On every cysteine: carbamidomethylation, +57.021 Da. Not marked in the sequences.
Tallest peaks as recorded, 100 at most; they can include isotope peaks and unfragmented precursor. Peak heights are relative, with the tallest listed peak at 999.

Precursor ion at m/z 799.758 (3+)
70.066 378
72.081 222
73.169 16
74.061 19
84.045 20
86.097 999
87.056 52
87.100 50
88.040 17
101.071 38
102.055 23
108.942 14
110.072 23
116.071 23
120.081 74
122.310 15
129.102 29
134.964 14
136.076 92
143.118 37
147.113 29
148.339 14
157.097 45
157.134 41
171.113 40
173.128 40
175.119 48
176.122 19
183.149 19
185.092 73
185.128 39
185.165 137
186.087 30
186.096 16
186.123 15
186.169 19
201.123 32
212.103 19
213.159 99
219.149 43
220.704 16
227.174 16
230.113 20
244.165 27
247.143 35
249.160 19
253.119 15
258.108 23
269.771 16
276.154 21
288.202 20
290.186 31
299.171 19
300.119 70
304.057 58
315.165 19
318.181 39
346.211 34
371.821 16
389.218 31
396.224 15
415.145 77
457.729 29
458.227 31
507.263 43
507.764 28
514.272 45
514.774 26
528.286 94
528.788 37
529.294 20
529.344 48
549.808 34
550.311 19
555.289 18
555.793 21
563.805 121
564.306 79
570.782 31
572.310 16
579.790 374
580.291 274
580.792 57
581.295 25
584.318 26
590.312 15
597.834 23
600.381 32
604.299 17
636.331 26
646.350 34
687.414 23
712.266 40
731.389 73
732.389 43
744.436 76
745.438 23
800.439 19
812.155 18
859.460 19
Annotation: 70.066 [immonium P] | 72.081 [immonium V] | 84.045 [immonium Q-NH3] | 86.097 [immonium L/I] | 87.056 [immonium N] | 87.100 [immonium L/I isotope] | 88.040 [immonium D] | 101.071 [immonium Q] | 110.072 [immonium H] | 120.081 [immonium F] | 136.076 [immonium Y] | 157.097 [int(PS-CO)] | 157.134 [int(AL-CO)] | 175.119 [y1] | 185.092 [int(PS)] | 185.128 [int(AL)] | 185.165 [a2] | 186.087 [int(NA)] | 213.159 [b2] | 288.202 [y2] | 299.171 [int(INA)] | 300.119 [int(PSD)] | 396.224 [int(PINA)] | 415.145 [int(PSDD)] | 528.286 [b9++] | 528.788 [b9++ isotope] | 529.294 [b9++ 2nd isotope] | 529.344 [y4] | 555.289 [b10-NH3++] | 555.793 [b10-NH3++ isotope] | 563.805 [b10++] | 564.306 [b10++ isotope] | 570.782 [y11-H2O++] | 579.790 [y11++] | 580.291 [y11++ isotope] | 580.792 [y11++ 2nd isotope] | 581.295 [y11++ 3rd isotope] | 584.318 [b5] | 600.381 [y5] | 636.331 [y12++] | 687.414 [y6] | 731.389 [b6] | 732.389 [b6 isotope] | 744.436 [y7] | 745.438 [y7 isotope] | 859.460 [y8]
Plausible peptides:
1. LVYAHFPINALPSDDGSALQIR - 0.99
Modifications: none; Intensity explained: 76%; Backbone bonds with an ion: 13 of 21; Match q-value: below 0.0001; Taxon: Cryptococcus neoformans; Measured neutral mass: 2396.252 Da; Order taken from the database: L1-V2, Y3-H5, P7-N9, P12-D14, L19-Q20

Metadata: Species sampled: Cryptococcus neoformans VNI. Cells were broken by bead beating in lysis buffer and the cytoplasmic extract was cleaned on a concentrator gel. Proteins were reduced, alkylated and digested in-gel with trypsin. Label-free nanoLC-MS/MS was run on an EASY-nLC1000 with a Q Exactive HF. Conditions of this sample: strain: clinical isolate 2807 (VNI); material: cytoplasmic protein extract of yeast cells; medium: minimal medium. enzyme=trypsin. MS used: Q Exactive HF.